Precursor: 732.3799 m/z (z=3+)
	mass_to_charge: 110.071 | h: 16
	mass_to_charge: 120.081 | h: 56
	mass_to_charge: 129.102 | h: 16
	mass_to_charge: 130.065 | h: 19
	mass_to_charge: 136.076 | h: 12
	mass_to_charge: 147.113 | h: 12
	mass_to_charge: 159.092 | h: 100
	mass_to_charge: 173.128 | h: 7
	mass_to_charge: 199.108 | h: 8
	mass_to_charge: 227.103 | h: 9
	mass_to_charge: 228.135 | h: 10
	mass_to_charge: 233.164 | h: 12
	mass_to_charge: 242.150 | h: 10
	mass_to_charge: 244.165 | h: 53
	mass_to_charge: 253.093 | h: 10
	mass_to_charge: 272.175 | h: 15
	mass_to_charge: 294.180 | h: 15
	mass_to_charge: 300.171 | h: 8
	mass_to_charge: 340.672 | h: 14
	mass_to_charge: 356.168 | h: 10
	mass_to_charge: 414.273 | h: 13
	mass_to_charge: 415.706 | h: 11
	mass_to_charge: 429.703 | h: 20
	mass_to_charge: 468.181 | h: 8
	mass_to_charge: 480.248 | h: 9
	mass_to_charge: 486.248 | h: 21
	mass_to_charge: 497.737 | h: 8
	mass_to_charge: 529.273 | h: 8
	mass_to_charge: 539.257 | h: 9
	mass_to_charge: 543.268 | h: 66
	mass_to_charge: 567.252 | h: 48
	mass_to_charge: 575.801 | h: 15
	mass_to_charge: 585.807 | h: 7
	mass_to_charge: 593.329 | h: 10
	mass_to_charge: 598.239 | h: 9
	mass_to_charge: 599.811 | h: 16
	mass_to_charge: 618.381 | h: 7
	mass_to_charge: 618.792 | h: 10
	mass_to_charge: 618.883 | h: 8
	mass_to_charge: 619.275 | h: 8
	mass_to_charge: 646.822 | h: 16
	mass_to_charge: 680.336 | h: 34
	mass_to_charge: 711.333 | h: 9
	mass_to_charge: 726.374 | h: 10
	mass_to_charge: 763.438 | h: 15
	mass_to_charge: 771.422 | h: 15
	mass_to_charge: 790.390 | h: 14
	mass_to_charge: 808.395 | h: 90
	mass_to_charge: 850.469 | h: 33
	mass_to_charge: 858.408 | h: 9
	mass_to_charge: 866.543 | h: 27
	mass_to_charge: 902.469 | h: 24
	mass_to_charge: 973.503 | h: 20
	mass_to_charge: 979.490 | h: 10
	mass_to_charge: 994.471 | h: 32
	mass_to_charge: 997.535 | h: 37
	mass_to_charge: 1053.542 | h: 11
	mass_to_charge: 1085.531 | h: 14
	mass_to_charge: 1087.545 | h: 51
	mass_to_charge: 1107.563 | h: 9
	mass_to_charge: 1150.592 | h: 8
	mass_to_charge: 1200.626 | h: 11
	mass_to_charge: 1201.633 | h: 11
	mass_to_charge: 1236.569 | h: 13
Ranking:
#1 DHHAHLFLNIFSGILADFK, probable
Modified residues: none; Molecular formula: C104H151N27O26; Theoretical neutral mass: 2194.1324 Da; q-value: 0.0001; Protein: 4-aminobutyrate aminotransferase, mitochondrial (Abat, P50554); Protein positions: 482-500; Protein's organism: Rattus norvegicus; Precursor neutral mass: 2194.118 Da
Fragment matches: 147.113: y1; 294.180: y2; 480.248: y4; 593.329: y5; 763.438: y7; 850.469: y8; 997.535: y9; 253.093: b2; 711.333: b6; 356.168: b6²⁺; 858.408: b7; 429.703: b7²⁺; 486.248: b8²⁺; 1085.531: b9; 543.268: b9²⁺; 599.811: b10²⁺; 129.102: y1-H2O; 726.374: parent-H2O³⁺; 110.071: immonium H; 120.081: immonium F
Apparently also in the isolation window: HTDNVIQWLNAMDEIGLPK, 3+, precursor 732.04. Ions: 244.165: y2; 414.273: y4; 468.181: b4; 567.252: b5; 680.336: b6; 771.422: y7; 808.395: b7; 902.469: y8; 973.503: y9; 994.471: b8; 1087.545: y10; 1107.563: b9; 1200.626: y11

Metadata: Species sampled: Rattus norvegicus. Conditions of this sample: strain: BXH6 recombinant inbred; material: liver; genotype: Tuft1 nonsense mutant. Digested with trypsin. Measured on Orbitrap Exploris 480 (HCD).